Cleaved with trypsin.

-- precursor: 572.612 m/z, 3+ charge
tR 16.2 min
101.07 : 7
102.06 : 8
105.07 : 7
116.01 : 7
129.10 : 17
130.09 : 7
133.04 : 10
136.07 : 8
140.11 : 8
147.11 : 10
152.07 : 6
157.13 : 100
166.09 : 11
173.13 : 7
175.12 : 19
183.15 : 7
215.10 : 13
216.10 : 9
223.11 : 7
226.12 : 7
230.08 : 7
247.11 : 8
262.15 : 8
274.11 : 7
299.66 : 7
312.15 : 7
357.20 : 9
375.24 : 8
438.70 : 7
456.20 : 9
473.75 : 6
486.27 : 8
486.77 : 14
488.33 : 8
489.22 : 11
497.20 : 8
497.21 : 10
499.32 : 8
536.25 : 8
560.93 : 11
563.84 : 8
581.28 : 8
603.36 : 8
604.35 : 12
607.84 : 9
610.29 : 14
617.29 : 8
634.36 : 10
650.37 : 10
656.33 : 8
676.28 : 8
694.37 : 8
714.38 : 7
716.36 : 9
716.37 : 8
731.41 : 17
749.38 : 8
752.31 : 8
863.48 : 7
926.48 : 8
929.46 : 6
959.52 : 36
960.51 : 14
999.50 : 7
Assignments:
101.07  immonium Q
133.04  immonium C(cam)
136.07  immonium Y
175.12  y1
247.11  b2
262.15  y2
357.20  y6-H2O²⁺
375.24  y3
473.75  y8²⁺
488.33  y4
497.20  b4
603.36  y5
610.29  b5
714.38  y6-NH3
731.41  y6
752.31  b6-H2O
929.46  y8-NH3
Top hit: VM[+15.9949]SYIC[+57.0215]SQQDILSR (confidence 99%)
Mods: oxidation on M2 and carbamidomethylation on C6
Molecular formula: C71H118N20O25S2
Theoretical neutral mass: 1714.8018 Da
Matched intensity: 23%
Bond coverage: 10 of 13
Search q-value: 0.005
Measured neutral mass: 1714.814 Da
Order taken from the database: V1-M2, S3-Y4, S7-Q8